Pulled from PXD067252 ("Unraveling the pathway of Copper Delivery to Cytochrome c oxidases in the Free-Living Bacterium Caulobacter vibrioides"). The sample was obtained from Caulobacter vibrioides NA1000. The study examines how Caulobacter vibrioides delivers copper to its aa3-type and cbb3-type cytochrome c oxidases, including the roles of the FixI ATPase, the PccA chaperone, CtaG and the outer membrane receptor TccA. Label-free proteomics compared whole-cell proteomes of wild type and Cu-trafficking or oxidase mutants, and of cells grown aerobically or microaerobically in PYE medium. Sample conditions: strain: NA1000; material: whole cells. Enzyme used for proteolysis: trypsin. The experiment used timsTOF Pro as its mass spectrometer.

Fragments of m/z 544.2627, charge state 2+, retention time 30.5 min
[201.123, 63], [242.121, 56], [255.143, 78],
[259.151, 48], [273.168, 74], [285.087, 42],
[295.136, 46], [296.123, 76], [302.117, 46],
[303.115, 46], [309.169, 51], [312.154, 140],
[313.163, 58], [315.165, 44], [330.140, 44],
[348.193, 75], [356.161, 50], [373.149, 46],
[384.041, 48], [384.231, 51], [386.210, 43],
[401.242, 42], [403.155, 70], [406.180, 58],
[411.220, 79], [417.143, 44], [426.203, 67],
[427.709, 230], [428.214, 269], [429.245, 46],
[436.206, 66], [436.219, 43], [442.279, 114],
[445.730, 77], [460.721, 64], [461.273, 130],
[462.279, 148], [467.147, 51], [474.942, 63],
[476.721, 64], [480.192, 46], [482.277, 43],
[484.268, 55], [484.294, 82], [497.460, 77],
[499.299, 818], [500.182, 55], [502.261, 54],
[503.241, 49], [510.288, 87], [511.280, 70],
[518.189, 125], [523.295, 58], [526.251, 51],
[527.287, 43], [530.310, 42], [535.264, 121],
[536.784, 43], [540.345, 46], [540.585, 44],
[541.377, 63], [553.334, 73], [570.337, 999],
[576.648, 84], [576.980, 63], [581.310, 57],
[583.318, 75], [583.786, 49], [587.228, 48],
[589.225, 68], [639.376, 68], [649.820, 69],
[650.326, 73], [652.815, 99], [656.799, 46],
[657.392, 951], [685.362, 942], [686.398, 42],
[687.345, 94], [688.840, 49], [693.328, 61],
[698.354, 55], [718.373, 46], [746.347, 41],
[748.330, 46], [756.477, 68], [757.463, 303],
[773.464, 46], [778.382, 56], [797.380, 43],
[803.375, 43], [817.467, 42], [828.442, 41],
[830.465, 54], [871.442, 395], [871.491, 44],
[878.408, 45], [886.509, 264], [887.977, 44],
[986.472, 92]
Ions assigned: 255.143 y2-17, 373.149 int WDA, 417.143 int DWD, 427.709 y8-17^2, 442.279 y4, 482.277 y5-17, 499.299 y5, 500.182 b4-18, 518.189 b4, 535.264 prec-18^2, 570.337 y6, 589.225 b5, 685.362 y7, 871.442 y8, 986.472 y9
ID: TDWDAGGLPR, probability 99%
Mods: none | Molecular formula: C47H70N14O16 | Mass error: +1.3 ppm | Bonds covered: 6 of 9 | Protein's organism: Caulobacter vibrioides